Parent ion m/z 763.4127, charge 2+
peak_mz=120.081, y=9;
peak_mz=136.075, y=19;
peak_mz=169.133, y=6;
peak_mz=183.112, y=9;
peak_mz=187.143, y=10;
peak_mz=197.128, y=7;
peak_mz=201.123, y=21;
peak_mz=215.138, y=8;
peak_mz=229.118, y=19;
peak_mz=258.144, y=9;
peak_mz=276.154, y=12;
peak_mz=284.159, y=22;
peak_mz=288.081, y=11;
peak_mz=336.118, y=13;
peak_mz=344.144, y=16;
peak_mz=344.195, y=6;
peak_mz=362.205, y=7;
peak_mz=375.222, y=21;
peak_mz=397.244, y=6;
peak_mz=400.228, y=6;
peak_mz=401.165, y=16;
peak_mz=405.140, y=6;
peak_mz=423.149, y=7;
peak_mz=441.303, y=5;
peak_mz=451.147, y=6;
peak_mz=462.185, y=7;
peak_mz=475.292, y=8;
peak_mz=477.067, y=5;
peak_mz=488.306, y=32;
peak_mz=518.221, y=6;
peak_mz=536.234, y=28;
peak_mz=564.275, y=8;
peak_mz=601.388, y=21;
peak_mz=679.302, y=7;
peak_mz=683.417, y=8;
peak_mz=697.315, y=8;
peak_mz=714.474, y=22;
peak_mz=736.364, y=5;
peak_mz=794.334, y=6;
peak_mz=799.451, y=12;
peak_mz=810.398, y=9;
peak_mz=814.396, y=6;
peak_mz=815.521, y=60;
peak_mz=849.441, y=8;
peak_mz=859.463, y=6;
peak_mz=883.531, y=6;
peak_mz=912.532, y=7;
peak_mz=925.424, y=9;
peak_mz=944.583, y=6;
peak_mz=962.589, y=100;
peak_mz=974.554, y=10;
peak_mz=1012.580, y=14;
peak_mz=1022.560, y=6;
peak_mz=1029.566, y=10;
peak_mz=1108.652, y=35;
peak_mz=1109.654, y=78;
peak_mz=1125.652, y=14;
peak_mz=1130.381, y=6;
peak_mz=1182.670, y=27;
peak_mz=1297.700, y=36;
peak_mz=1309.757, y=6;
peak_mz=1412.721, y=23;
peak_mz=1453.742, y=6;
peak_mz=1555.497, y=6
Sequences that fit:
  LDDGYFTLIIVEK (prob. 99%)
Mods: none; Precursor mass error: +2.2 ppm; Matched intensity: 61%; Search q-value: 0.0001; Protein: Diacylglycerol kinase (dagK, Q99SY8); Organism: Staphylococcus aureus; Order not shown by the fragments: E12-K13
Annotation:
120.08: imm. F
136.08: imm. Y
187.14: int. TL-CO
197.13: int. TL-H2O
201.12: a2
215.14: int. TL
229.12: b2
258.14: y2-H2O
276.15: y2
288.08: int. DDG
336.12: int. DGY
344.14: b3
344.20: int. FTL-H2O
362.21: int. FTL
375.22: y3
401.17: b4
441.30: int. TLII
451.15: int. DDGY
475.29: int. FTLI
488.31: y4
601.39: y5
714.47: y6
794.33: b7-H2O
815.52: y7
925.42: b8
944.58: y8-H2O
962.59: y8
1125.65: y9
1182.67: y10
1297.70: y11
1412.72: y12

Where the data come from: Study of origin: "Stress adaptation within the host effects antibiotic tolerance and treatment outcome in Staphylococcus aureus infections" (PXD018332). Sampled organism(s): Staphylococcus aureus. Sample details: extract: insoluble protein fraction, trypsin digest. Enzyme used for proteolysis: trypsin. The instrument used was Q Exactive.